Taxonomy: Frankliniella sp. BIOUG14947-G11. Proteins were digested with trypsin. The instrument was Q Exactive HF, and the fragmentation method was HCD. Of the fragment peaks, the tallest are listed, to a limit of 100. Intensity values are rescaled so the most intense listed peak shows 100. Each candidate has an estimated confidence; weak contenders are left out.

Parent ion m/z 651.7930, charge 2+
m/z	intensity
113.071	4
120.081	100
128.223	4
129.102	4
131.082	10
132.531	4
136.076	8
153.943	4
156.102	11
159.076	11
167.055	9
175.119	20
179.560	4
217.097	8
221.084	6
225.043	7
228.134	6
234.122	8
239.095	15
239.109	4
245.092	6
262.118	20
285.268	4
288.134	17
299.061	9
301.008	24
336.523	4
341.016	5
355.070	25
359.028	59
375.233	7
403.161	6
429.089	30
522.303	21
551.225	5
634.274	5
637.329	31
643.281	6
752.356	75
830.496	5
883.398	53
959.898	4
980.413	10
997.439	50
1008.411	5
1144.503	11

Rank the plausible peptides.
GTFNMDDFK(+72.02)R (90%)

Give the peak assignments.
imm(F) at 120.081, y5 at 752.356, y6 at 883.398, y7 at 997.439, y4 at 637.329, y3 at 522.303, FN internal at 262.118, y1 at 175.119, b3-H2O at 288.134, y8 at 1144.503, b2 at 159.076, a2 at 131.082, y7-NH3 at 980.413, FN-CO internal at 234.122, y2 at 375.233, precursor-NH3++ at 643.281, b4-NH3 at 403.161, b5 at 551.225

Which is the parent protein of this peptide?
Elongation factor 1-gamma (LOC113205514, A0A6J1S7G2, Frankliniella occidentalis), residues 279 to 288.